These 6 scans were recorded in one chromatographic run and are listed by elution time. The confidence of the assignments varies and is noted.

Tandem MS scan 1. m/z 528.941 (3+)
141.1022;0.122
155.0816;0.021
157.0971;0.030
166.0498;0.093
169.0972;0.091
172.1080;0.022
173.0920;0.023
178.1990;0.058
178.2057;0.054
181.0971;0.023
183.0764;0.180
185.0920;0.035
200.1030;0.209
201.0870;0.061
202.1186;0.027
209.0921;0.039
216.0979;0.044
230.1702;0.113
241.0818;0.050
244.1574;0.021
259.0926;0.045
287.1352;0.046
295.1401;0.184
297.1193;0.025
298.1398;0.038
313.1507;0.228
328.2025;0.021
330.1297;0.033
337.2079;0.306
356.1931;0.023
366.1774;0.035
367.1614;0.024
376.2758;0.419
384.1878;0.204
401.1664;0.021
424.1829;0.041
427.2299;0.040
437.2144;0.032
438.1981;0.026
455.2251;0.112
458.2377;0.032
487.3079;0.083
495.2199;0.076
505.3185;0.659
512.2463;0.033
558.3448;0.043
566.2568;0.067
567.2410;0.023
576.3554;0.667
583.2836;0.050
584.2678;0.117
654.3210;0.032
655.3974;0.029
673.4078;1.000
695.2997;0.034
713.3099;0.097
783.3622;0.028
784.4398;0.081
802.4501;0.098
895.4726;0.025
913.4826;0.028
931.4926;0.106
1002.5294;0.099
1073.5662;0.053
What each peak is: 376.28 -> y1 +K(+229.16); 505.32 -> y2 +E; 576.36 -> y3 +A; 673.41 -> y4 +P; 337.21 -> y4^2; 802.45 -> y5 +E; 931.49 -> y6 +E; 1002.53 -> y7 +A; 1073.57 -> y8 +A; 200.10 -> b2 +AQ; 384.19 -> b4 +PS; 512.25 -> b5 +Q; 583.28 -> b6 +A; 654.32 -> b7 +A; 783.36 -> b8 +E; 487.31 -> y2-H2O; 244.16 -> y2-H2O^2; 558.34 -> y3-H2O; 655.40 -> y4-H2O; 328.20 -> y4-H2O^2; 784.44 -> y5-H2O; 913.48 -> y6-H2O; 183.08 -> b2-NH3; 366.18 -> b4-H2O; 367.16 -> b4-NH3; 495.22 -> b5-NH3; 566.26 -> b6-NH3; 172.11 -> a2; 356.19 -> a4; 141.10 -> int(PA-CO); 157.10 -> int(PS-CO); 169.10 -> int(PA); 173.09 -> int(AE-CO); 185.09 -> int(PS); 201.09 -> int(AE); 216.10 -> int(SQ); 241.08 -> int(EE-H2O); 259.09 -> int(EE); 287.14 -> int(SQA); 295.14 -> int(QPS-H2O); 298.14 -> int(EPA); 313.15 -> int(QPS); 330.13 -> int(AEE); 401.17 -> int(AAEE); 455.23 -> int(PSQAA); 584.27 -> int(PSQAAE); 230.17 -> tag ion
Potential peptides: {"AQPSQAAEEPAEK(+229.16)": "99%"}
Theoretical neutral mass: 1583.7994 Da; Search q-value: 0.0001

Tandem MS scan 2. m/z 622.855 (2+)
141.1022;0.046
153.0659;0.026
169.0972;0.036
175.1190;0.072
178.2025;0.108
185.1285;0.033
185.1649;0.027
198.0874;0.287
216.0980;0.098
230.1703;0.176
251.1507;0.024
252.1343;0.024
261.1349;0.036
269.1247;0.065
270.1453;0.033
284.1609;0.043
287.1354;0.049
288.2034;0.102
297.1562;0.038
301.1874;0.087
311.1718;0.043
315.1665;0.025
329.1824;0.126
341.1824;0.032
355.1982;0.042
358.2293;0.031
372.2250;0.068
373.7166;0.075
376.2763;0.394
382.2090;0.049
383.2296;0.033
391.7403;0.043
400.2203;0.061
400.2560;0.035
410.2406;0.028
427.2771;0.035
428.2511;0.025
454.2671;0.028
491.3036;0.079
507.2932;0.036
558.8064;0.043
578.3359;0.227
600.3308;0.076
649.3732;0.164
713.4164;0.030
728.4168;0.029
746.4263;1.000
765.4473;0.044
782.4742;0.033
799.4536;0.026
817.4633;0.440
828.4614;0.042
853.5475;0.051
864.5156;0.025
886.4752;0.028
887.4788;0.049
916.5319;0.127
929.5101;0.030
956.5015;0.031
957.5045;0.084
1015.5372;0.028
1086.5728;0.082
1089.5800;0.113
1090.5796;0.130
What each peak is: 376.28 -> y1 +K(+229.16); 491.30 -> y2 +D; 578.34 -> y3 +S; 649.37 -> y4 +A; 746.43 -> y5 +P; 373.72 -> y5^2; 817.46 -> y6 +A; 916.53 -> y7 +V; 216.10 -> b3 +GSA; 329.18 -> b4 +L; 428.25 -> b5 +V; 728.42 -> y5-H2O; 799.45 -> y6-H2O; 198.09 -> b3-H2O; 311.17 -> b4-H2O; 410.24 -> b5-H2O; 301.19 -> a4; 400.26 -> a5; 141.10 -> int(AP-CO); 169.10 -> int(AP); 185.13 -> int(AL); 230.17 -> tag ion
Potential peptides: {"GSALVAPASDK(+229.16)": "99%"}
Theoretical neutral mass: 1243.6975 Da; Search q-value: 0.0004

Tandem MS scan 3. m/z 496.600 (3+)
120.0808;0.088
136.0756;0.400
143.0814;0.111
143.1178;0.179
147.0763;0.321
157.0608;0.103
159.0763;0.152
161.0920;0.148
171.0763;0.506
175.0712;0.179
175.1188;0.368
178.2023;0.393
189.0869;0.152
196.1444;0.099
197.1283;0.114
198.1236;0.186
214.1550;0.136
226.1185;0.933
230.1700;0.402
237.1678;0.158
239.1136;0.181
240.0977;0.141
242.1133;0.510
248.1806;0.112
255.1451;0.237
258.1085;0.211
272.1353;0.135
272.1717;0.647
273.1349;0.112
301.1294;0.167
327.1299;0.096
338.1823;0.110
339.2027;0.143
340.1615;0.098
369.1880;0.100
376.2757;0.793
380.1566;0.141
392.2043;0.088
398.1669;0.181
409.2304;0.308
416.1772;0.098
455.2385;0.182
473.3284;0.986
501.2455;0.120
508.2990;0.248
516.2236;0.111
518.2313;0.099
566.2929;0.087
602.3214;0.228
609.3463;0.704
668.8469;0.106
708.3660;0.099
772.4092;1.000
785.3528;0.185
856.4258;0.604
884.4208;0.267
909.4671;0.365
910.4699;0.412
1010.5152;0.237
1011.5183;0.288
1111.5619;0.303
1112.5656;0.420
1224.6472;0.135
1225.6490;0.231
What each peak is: 376.28 -> y1 +K(+229.16); 473.33 -> y2 +P; 237.17 -> y2^2; 602.32 -> y9^2; 785.35 -> b9; 884.42 -> b10 +V; 856.43 -> a10; 230.17 -> tag ion
Potential peptides: {"GGGIGDRDGVMPK(+229.16)": "80%", "other": "20%"}

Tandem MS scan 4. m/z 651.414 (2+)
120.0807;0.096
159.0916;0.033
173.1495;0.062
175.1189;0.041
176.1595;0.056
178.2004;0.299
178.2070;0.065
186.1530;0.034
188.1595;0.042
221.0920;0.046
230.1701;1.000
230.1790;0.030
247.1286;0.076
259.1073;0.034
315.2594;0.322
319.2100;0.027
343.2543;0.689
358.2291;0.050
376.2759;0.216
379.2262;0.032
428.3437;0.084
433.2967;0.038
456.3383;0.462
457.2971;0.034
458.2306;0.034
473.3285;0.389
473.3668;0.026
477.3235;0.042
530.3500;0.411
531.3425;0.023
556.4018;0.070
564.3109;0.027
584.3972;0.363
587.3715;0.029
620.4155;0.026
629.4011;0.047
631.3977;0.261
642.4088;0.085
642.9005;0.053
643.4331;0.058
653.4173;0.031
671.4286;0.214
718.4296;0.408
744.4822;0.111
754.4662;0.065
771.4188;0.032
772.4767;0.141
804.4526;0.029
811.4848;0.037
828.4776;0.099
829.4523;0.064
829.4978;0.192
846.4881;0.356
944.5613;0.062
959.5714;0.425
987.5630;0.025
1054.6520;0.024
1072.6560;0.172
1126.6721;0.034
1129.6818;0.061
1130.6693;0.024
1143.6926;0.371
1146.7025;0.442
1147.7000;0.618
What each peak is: 376.28 -> y1 +K(+229.16); 473.33 -> y2 +P; 530.35 -> y3 +G; 631.40 -> y4 +T; 718.43 -> y5 +S; 846.49 -> y6 +Q; 959.57 -> y7 +I; 343.25 -> b1 +(+229.16)-L; 456.34 -> b2 +I; 584.40 -> b3 +Q; 671.43 -> b4 +S; 772.48 -> b5 +T; 829.50 -> b6 +G; 828.48 -> y6-H2O; 653.42 -> b4-H2O; 754.47 -> b5-H2O; 811.48 -> b6-H2O; 315.26 -> a1; 428.34 -> a2; 556.40 -> a3; 643.43 -> a4; 744.48 -> a5; 642.41 -> parent-H2O^2; 642.90 -> parent-NH3^2; 230.17 -> tag ion
Potential peptides: {"(+229.16)-LIQSTGPK(+229.16)": "99%"}
Theoretical neutral mass: 1300.8120 Da; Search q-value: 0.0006

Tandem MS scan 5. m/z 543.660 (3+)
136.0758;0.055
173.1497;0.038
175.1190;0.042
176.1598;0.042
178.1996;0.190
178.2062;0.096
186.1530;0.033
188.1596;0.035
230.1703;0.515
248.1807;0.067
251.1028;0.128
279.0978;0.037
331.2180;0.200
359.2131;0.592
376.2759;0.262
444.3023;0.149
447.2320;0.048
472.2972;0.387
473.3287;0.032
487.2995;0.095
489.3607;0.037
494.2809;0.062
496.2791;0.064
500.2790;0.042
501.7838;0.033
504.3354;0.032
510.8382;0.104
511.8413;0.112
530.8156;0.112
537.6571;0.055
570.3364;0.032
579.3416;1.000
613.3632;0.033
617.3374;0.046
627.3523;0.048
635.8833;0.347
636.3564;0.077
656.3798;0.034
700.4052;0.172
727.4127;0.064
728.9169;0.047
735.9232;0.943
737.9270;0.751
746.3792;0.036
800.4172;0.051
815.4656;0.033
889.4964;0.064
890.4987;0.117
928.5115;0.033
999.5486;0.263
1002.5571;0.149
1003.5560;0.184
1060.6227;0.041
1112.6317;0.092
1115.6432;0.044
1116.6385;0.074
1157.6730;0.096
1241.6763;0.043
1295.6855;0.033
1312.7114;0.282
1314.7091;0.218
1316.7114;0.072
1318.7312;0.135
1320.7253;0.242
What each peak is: 376.28 -> y1 +K(+229.16); 1157.67 -> y5; 579.34 -> y5^2; 635.88 -> y6^2 +I; 359.21 -> b1 +(+229.16)-E; 472.30 -> b2 +I; 627.35 -> b6^2; 331.22 -> a1; 444.30 -> a2; 537.66 -> parent-H2O^3; 136.08 -> immonium Y; 230.17 -> tag ion
Potential peptides: {"(+229.16)-EINM(+15.99)YK(+229.16)K(+229.16)": "45%", "(+229.16)-ELK(+229.16)NFM(+31.99)K(+229.16)": "15%", "other": "40%"}
More than one peptide fits the precursor and some of the fragments.

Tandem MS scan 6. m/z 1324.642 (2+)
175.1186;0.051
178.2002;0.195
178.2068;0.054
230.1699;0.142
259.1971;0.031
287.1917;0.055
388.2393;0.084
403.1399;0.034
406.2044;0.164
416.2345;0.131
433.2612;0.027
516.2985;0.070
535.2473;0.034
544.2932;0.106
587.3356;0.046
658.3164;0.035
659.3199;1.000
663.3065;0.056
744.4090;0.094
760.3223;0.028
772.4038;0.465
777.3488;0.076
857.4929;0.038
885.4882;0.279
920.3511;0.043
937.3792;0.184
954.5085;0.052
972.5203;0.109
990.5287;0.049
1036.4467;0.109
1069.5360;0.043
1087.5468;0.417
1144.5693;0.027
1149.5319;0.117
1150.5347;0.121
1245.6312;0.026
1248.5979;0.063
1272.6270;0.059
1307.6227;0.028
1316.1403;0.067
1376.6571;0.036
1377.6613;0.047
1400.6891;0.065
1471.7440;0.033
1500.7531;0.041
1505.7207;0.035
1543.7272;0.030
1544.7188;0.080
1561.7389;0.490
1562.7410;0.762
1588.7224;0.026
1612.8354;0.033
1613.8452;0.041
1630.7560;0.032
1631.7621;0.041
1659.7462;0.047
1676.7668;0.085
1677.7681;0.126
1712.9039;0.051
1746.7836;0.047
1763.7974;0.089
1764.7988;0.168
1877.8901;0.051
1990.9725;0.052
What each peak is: 175.12 -> y1 +R; 406.20 -> y4 +GSS; 535.25 -> y5 +E; 663.31 -> y6 +Q; 777.35 -> y7 +N; 937.38 -> y8 +C(+57.02); 1036.45 -> y9 +V; 1149.53 -> y10 +L; 1248.60 -> y11 +V; 1376.66 -> y12 +Q; 1561.74 -> y14 +GQ; 1676.77 -> y15 +N(+0.98); 1763.80 -> y16 +S; 287.19 -> b1 +(+229.16)-G; 416.23 -> b2 +E; 544.29 -> b3 +Q; 659.32 -> b4 +D; 772.40 -> b5 +L; 885.49 -> b6 +I; 972.52 -> b7 +S; 1087.55 -> b8 +N(+0.98); 1144.57 -> b9 +G; 1272.63 -> b10 +Q; 1400.69 -> b11 +Q; 1612.84 -> b13 +VL; 760.32 -> y7-NH3; 920.35 -> y8-NH3; 1543.73 -> y14-H2O; 1544.72 -> y14-NH3; 1659.75 -> y15-NH3; 1746.78 -> y16-NH3; 954.51 -> b7-H2O; 1069.54 -> b8-H2O; 259.20 -> a1; 388.24 -> a2; 516.30 -> a3; 744.41 -> a5; 857.49 -> a6; 1316.14 -> parent-NH3^2; 403.14 -> int(C(+57.02)NQ); 230.17 -> tag ion; 1150.53 -> y10 M+1; 1377.66 -> y12 M+1; 1562.74 -> y14 M+1; 1613.85 -> b13 M+1; 1677.77 -> y15 M+1; 1764.80 -> y16 M+1
Potential peptides: {"(+229.16)-GEQDLISN(+0.98)GQQVLVC(+57.02)NQEGSSR": "99%"}
Theoretical neutral mass: 2647.2711 Da; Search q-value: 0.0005

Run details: The sample was obtained from Mus musculus. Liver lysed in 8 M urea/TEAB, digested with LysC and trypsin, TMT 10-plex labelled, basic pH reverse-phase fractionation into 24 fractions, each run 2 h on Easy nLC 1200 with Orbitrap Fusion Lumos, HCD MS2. Conditions of this sample: run type: fraction series; material: liver; genotype: Hlcs floxed; time: 24 h fasted; tmt mix: eGFP-injected control and iCre-injected Hlcs liver knockout; fraction: 11. Enzyme used for proteolysis: trypsin. For these measurements the instrument was Orbitrap Fusion Lumos and fragmentation was done by HCD.